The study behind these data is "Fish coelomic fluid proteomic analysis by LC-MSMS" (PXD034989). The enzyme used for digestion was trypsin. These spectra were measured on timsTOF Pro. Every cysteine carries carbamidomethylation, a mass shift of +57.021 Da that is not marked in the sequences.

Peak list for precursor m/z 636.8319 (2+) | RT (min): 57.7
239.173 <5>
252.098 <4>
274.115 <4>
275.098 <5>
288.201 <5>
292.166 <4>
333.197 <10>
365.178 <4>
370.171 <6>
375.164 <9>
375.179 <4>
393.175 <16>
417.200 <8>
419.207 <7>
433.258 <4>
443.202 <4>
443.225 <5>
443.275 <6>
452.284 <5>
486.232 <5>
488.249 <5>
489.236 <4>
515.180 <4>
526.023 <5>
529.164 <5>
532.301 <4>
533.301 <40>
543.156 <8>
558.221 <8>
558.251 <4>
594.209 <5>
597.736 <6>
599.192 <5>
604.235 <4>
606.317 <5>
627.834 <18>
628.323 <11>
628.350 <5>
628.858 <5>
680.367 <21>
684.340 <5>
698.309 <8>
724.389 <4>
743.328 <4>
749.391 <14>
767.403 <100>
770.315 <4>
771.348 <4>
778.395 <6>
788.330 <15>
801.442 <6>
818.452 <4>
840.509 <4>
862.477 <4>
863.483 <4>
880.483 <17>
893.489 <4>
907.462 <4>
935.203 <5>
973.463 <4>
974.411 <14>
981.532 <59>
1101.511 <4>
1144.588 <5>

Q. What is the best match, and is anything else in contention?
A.
1. QYTLSFTGSIR | near certain

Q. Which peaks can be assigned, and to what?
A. 288.201 [y2], 533.301 [y5], 680.367 [y6], 767.403 [y7], 880.483 [y8], 981.532 [y9], 1144.588 [y10], 393.175 [b3], 749.391 [y7-H2O], 862.477 [y8-H2O], 274.115 [b2-H2O], 275.098 [b2-NH3], 375.164 [b3-H2O], 488.249 [b4-H2O], 489.236 [b4-NH3], 365.178 [a3], 628.323 [p-NH3(2+)], 863.483 [y8-H2O iso1]

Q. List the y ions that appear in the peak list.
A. y2, y5, y6, y7, y8, y9 and y10.